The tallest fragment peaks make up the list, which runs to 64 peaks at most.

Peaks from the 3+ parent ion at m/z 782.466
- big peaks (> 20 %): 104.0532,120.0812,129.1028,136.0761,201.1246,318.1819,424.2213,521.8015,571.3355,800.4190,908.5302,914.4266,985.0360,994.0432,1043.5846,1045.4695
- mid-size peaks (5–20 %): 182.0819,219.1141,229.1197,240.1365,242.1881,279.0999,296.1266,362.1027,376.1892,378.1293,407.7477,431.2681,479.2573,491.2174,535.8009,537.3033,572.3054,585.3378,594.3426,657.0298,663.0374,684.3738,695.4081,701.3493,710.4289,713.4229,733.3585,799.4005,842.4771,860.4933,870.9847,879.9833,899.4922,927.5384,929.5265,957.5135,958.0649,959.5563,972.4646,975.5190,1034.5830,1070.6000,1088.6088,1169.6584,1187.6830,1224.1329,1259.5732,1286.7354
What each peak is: {"120.08": "imm(F)", "219.11": "b2", "318.18": "b3", "431.27": "b4", "710.43": "y14²⁺", "908.53": "y18²⁺", "958.06": "y19²⁺"}
ID: AFVLVPLADLAPDLVIPGRGGVR
Confidence in the match: low, 60%
Other possibilities: none of these, low, 40%
Precursor neutral mass: 2344.376 Da

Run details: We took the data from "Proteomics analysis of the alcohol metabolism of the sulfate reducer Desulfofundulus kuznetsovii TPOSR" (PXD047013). This sample is of Desulfofundulus sp. TPOSR origin. Recorded for this sample: strain: TPOSR (DSM 110707); genome: GCF_011393055.1; material: cells; treatment: lactate (20 mM) as electron donor; time: mid-exponential phase. The digest was prepared with trypsin. Instrument and fragmentation method: Orbitrap Exploris 480, HCD.